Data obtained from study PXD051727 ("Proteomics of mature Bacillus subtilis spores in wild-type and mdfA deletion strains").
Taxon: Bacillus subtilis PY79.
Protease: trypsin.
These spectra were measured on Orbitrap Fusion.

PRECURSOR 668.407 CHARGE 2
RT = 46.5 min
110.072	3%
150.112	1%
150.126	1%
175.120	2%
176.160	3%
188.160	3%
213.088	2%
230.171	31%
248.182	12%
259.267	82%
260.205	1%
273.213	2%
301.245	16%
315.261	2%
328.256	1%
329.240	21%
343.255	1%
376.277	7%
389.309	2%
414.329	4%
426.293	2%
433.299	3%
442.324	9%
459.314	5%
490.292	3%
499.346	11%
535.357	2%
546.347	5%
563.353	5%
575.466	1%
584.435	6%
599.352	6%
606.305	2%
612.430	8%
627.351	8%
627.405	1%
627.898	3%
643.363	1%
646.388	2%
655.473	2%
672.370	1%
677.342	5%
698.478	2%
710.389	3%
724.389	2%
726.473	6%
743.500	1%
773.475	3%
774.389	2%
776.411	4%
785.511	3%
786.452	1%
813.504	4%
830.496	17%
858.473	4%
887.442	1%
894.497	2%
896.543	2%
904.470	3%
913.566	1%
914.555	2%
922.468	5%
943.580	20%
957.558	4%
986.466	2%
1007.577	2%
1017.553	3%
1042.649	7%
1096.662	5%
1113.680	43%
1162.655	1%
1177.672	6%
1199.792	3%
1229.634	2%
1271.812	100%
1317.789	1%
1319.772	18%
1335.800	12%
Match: (+229.16)-VIGINSM(+15.99)K(+229.16)
Confidence: 99%
Modified residues: a TMT 6/10/11-plex tag on the N-terminus, oxidation on M7 and a TMT 6/10/11-plex tag on K8
Chemical formula: C53[13C]8H108N12[15N]2O16S
Calculated mass: 1334.7998 Da
Matched intensity: 32%
Cleavages seen: 7 of 7
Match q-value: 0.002
From protein: Uncharacterized serine protease YyxA (yyxA, P39668)
Residues: 254-261
Taxon: Bacillus subtilis
Measured neutral mass: 1334.799 Da
Order taken from the database: none
Identified fragments:
230.171 cleaved tag
301.245 a1+
329.240 b1+
376.277 y1+
414.329 a2+
442.324 b2+
459.314 y2-CH4SO+
499.346 b3+
546.347 y3-CH4SO+
584.435 a4+
612.430 b4+
698.478 a5+
724.389 y4+
726.473 b5+
773.475 y5-CH4SO+
785.511 a6+
813.504 b6+
830.496 y6-CH4SO+
894.497 y6+
896.543 b7-CH4SO+
943.580 y7-CH4SO+
1007.577 y7+